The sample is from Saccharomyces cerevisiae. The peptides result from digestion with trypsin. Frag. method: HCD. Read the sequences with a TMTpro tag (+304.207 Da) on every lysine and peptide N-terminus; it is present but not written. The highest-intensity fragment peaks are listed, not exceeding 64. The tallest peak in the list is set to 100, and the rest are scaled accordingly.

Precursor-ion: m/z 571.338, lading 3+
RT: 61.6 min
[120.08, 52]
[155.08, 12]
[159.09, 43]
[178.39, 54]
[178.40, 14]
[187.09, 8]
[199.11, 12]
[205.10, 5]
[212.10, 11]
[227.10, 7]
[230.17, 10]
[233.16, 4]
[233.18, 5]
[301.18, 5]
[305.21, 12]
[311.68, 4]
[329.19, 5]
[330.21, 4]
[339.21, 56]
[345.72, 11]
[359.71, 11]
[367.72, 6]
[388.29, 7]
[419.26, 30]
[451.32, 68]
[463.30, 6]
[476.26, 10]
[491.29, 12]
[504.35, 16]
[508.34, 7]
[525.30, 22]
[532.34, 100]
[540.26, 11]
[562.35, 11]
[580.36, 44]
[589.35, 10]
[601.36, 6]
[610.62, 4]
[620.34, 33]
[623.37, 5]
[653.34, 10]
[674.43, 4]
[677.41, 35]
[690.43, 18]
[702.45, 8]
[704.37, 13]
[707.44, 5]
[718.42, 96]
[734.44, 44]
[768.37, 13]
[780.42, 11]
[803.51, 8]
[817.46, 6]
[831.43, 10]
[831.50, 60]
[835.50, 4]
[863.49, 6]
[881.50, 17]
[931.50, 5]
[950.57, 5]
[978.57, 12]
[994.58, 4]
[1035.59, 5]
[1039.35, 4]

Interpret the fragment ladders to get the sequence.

Precursor (3+) at m/z 571.338: neutral mass 1710.992 Da.

y ladder, starting at 19.018 for water plus a proton, read from the C-terminus:
y1 451.32: +432.30 = K(+304.21)
y2 580.36: +129.04 = E
y3 677.41: +97.05 = P
y4 734.44: +57.03 = G
y5 881.50: +147.06 = F
y6 994.58: +113.08 = L/I
Remainder from the last y ion to MH+: 717.42 = a gap that this step does not resolve

Starting from a proton (1.007), the b series reads from the N-terminus:
b1 419.26: +418.25 = N with the terminal +304.21
b2 532.34: +113.08 = L/I
b3 718.42: +186.08 = W
b4 831.50: +113.08 = L/I
b5 978.57: +147.07 = F
b6 1035.59: +57.02 = G
Step from the final b ion to the whole peptide (MH+ - H2O): 658.40 = a gap that this step does not resolve

Matched peptide: NLWLFGPEK. Calculated mass: 1710.995 Da. The mass differences alone cannot distinguish L from I.

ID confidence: 99%
Explained peaks:
ion	m/z
y1	451.32
y2	580.36
y3	677.41
y3++	339.21
y4	734.44
y4++	367.72
y5	881.50
y6	994.58
b1	419.26
b2	532.34
b3	718.42
b4	831.50
b5	978.57
b6	1035.59
y2-H2O	562.35
y3-H2O++	330.21
y5-H2O	863.49
a2	504.35
a3	690.43
a4	803.51
a5	950.57
internal GP	155.08
internal PE-CO	199.11
internal FG	205.10
internal PE	227.10
imm(F)	120.08
imm(W)	159.09
whole tag	305.21